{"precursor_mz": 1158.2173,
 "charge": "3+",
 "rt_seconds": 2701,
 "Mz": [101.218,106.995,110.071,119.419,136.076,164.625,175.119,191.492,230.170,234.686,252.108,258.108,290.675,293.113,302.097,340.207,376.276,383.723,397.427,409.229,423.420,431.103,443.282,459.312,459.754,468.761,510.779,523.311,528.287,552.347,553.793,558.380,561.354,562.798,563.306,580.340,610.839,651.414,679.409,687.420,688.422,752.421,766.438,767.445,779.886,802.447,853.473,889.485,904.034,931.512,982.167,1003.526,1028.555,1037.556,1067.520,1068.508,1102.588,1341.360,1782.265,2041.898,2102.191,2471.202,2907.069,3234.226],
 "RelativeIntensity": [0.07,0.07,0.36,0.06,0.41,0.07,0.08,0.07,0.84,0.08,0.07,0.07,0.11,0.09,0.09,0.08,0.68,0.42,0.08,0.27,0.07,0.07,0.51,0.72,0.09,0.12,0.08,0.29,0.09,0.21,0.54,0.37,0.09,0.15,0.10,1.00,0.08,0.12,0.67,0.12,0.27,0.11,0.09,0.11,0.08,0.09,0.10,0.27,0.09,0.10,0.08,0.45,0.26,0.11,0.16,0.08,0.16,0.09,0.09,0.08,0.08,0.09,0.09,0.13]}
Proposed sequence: (+229.16)-VNHVSSTTSLGEDYEDDDLVNSDEVM(+15.99)K(+229.16) (probable, 90%)
Modifications: a TMT 6/10/11-plex tag on the N-terminus, oxidation on M26 and a TMT 6/10/11-plex tag on K27
Intensity explained: 69%
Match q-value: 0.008
Protein match: Atlastin-2 (Atl2, Q6PA06)
Location: 30-56
Neutral mass: 3471.630 Da
Cleavage: one end was not made by the enzyme
Order not fixed by the main ion series: V1-N2, S9-V20, N21-V25
Annotated peaks: [(580.340, "b3"), (230.170, "tag ion"), (459.312, "y2-64"), (376.276, "y1"), (679.409, "b4"), (443.282, "b2"), (1003.526, "y7-64"), (383.723, "b5^2"), (136.076, "immonium Y"), (558.380, "y3-64"), (110.071, "immonium H"), (523.311, "y2"), (889.485, "y6-64"), (552.347, "a3"), (1067.520, "y7"), (1102.588, "y8-64"), (562.798, "b9-18^2"), (687.420, "y4-64"), (651.414, "a4"), (468.761, "b7-18^2"), (1037.556, "b8-18"), (290.675, "b3^2"), (853.473, "b6"), (766.438, "b5"), (802.447, "y5-64"), (302.097, "internal GED"), (293.113, "internal YE"), (528.287, "b8^2"), (340.207, "b4^2"), (252.108, "internal NH")]

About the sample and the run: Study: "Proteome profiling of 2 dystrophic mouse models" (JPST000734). Sample origin: Mus musculus. The sample: strain: C57BL/6 background; material: tibialis anterior muscle; health: mixed: healthy and Duchenne muscular dystrophy models; time: 16 weeks of age; multiplexed genotypes: wild type, mdx, mdx52 (3 mice each); fraction: IEF fraction 13. Cleaved with trypsin. MS instrument: Q Exactive | fragmentation: HCD.